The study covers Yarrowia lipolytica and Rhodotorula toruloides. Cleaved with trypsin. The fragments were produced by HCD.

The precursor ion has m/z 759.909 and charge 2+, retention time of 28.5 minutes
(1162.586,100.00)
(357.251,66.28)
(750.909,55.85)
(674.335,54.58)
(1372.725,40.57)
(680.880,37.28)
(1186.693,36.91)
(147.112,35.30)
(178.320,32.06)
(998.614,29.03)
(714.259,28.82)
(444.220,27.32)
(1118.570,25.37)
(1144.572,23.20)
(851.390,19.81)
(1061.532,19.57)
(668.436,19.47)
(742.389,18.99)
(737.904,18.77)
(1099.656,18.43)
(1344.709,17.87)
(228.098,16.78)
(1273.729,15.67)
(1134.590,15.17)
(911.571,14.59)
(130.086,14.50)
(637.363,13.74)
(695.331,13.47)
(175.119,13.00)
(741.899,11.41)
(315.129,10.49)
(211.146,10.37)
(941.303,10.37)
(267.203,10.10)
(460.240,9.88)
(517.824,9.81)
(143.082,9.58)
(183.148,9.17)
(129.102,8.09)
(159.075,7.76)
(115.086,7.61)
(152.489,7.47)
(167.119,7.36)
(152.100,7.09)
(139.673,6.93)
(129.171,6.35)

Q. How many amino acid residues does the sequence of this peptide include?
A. 15 amino acid residues.

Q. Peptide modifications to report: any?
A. No, nothing to report.

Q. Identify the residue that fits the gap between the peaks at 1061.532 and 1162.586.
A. A gap of 101.054 fits threonine (T), residue mass 101.048.

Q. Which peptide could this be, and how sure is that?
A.
#1 GTSSSTSSRPLTPLK	0.99

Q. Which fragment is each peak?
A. 147.112 y1 +K | 357.251 y3 +PL | 668.436 y6 +PLT | 911.571 y8 +SR | 998.614 y9 +S | 1099.656 y10 +T | 1186.693 y11 +S | 1273.729 y12 +S | 637.363 y12++ | 680.880 y13++ +S | 159.075 b2 +GT | 851.390 b9 | 1061.532 b11 +PL | 1162.586 b12 +T | 1372.725 b14 +PL | 129.102 y1-H2O | 130.086 y1-NH3 | 228.098 b3-H2O | 315.129 b4-H2O | 1144.572 b12-H2O | 1134.590 a12 | 750.909 parent-H2O++ | 211.146 PL internal